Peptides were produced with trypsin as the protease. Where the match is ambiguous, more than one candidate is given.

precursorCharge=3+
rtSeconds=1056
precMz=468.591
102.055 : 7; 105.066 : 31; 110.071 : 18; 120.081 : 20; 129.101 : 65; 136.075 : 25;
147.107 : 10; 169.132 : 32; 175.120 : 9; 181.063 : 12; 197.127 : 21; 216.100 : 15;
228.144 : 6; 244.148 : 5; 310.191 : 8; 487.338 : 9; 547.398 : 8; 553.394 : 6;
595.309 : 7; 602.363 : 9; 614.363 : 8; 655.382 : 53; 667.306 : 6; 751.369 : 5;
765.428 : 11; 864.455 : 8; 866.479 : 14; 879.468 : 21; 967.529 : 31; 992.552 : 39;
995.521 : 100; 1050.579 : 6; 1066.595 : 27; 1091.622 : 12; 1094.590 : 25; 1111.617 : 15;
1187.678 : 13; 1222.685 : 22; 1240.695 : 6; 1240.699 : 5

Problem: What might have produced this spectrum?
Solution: SQPVLNYDALRK (99%)

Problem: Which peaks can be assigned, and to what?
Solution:
129.101	y1-H2O
136.075	imm. Y
216.100	b2
487.338	y4
602.363	y5
765.428	y6
879.468	y7
992.552	y8
1091.622	y9